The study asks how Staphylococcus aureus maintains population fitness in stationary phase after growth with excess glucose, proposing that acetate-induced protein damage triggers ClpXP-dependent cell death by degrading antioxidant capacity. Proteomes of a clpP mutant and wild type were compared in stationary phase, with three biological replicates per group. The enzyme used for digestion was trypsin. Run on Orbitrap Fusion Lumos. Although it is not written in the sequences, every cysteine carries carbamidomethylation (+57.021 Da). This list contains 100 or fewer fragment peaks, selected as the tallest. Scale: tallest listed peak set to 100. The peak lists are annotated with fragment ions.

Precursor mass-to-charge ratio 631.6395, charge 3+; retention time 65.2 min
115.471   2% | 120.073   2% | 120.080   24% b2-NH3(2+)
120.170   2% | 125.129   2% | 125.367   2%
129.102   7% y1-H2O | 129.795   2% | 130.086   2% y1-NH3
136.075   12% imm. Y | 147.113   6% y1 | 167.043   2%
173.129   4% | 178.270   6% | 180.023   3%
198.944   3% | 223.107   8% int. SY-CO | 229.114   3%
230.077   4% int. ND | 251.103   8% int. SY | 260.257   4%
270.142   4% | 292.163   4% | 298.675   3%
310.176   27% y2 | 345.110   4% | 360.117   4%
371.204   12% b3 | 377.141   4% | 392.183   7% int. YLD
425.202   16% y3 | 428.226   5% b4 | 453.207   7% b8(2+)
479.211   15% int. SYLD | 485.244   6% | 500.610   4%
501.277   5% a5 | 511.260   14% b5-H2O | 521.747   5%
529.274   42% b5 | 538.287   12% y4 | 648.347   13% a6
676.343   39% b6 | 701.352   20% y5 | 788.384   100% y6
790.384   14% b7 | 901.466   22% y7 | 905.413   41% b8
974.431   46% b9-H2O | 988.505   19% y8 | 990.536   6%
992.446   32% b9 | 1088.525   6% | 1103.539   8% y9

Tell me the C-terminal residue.
K (lysine).

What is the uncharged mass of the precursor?
In daltons, 1891.897, from (m/z − 1.00728) × 3.

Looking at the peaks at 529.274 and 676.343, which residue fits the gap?
The interval measures 147.069 and matches phenylalanine (F), residue mass 147.068.

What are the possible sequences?
RVDGTFNDSLSYLDYK
Match confidence: 99%

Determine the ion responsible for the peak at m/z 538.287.
m/z 538.287 is y4: the last 4 residues (LDYK), charge 1+.

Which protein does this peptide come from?
Cysteine ABC transporter, substrate-binding protein (E1948_02165, A0AAE8P9K4), residues 179 to 194 (not unique: other genes encoding it, 8).